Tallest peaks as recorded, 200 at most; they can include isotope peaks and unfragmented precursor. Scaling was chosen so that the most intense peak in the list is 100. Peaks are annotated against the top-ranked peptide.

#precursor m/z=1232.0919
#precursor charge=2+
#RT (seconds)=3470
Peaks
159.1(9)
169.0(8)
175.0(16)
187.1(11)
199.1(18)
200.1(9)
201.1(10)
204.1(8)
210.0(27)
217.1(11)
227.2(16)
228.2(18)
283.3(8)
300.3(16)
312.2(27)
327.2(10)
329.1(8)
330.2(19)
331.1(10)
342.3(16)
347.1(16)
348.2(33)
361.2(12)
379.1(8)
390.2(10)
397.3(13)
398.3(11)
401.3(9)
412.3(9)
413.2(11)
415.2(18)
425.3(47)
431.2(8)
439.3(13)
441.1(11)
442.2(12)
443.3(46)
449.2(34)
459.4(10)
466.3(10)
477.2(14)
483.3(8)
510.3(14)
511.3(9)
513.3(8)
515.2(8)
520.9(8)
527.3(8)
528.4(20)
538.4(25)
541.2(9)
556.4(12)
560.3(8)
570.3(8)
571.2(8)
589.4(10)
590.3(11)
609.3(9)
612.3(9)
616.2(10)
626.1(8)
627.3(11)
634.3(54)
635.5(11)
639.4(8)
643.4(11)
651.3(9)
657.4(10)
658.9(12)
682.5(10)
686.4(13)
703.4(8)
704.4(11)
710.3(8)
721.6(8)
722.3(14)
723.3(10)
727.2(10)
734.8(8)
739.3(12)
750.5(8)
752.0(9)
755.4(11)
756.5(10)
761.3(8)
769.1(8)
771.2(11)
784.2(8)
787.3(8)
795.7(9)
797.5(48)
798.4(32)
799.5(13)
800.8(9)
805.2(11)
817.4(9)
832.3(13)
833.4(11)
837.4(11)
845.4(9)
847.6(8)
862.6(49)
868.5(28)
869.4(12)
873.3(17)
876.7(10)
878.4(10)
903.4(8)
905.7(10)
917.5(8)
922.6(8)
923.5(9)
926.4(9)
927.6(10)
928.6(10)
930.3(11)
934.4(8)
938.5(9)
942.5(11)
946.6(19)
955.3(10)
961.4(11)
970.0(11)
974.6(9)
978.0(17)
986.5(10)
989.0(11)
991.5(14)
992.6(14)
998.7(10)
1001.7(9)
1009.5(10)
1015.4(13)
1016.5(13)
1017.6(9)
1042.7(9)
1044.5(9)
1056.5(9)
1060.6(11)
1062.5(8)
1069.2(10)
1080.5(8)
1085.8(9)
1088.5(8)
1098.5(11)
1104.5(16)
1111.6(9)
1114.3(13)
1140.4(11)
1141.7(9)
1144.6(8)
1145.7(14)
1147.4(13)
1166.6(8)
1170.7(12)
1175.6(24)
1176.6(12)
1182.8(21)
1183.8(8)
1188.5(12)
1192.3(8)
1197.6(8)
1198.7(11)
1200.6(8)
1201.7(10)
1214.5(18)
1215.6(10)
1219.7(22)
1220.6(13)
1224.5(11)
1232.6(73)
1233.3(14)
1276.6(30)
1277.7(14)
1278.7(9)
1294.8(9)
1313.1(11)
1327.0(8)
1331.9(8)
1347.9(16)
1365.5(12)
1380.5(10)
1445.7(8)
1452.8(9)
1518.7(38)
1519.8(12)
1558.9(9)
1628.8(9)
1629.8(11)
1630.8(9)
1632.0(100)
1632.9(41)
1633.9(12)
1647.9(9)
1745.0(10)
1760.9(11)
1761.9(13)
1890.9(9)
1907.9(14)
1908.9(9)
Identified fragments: 204.1 is y2; 348.2 is y4; 449.2 is y5; 634.3 is y7; 797.5 is y8; 868.5 is y9; 1175.6 is y11; 1276.6 is y12; 1518.7 is y15; 1760.9 is y17; 1907.9 is y18; 227.2 is b2; 342.3 is b3; 443.3 is b4; 556.4 is b5; 703.4 is b6; 817.4 is b7; 330.2 is y4-H2O; 560.3 is y6-NH3; 1628.8 is y16-H2O; 1629.8 is y16-NH3; 425.3 is b4-H2O; 538.4 is b5-H2O; 927.6 is b8-H2O; 928.6 is b8-NH3; 528.4 is a5; 917.5 is a8; 974.6 is a9; 635.5 is y7 M+1; 798.4 is y8 M+1; 869.4 is y9 M+1; 1176.6 is y11 M+1; 1277.7 is y12 M+1; 1519.8 is y15 M+1; 1630.8 is y16-NH3 M+1; 1761.9 is y17 M+1; 1908.9 is y18 M+1
Peptide call: LIDTIFNQGNATC[Carbamidomethyl]FAYGQTGSGK (confident)
Modified residues: carbamidomethylation on C13
Calculated mass: 2462.1536 Da
Precursor error: +6.3 ppm
Bond coverage: 15 of 22
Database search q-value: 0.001
Source protein: Kinesin-like protein (Tb11.02.2970, Q385N8)
Location: 73-95
Species: Trypanosoma brucei
Neutral mass: 2462.169 Da

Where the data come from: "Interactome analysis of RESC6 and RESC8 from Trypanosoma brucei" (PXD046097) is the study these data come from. The origin of the sample is Trypanosoma brucei. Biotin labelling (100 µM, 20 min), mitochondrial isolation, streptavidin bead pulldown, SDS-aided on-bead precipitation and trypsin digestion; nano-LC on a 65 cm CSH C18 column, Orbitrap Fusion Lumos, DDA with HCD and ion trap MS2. Conditions of this sample: strain: procyclic form 29-13; material: mitochondrial extract; extract: streptavidin pulldown of biotinylated proteins; genotype: RESC8-TurboID, RESC14 RNAi. Enzyme: trypsin. Tandem mass spectra were obtained on Orbitrap Fusion Lumos by means of HCD fragmentation. Low-resolution MS/MS; allow 0.5 m/z on fragment masses.